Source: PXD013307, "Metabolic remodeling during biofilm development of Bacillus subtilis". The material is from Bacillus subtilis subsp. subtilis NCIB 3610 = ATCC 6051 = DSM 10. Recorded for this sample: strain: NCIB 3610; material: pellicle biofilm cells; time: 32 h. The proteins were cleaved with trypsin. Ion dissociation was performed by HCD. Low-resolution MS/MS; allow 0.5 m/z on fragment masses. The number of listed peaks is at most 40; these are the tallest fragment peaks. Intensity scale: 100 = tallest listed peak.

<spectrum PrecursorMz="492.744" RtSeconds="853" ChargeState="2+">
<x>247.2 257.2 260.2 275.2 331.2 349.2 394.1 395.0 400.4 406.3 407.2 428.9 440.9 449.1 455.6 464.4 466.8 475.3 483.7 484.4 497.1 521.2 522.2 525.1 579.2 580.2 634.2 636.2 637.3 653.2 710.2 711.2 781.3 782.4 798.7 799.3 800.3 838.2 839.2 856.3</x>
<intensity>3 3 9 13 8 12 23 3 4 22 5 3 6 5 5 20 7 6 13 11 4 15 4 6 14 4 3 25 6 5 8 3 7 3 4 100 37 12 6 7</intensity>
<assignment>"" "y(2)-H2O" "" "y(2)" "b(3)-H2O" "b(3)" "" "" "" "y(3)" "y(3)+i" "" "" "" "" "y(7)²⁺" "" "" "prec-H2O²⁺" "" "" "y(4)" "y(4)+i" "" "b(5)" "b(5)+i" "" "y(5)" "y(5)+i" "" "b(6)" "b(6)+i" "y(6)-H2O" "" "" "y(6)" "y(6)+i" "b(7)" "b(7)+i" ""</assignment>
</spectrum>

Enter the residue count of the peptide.
It contains 8 residues.

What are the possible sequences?
GKYDDMKK [99%]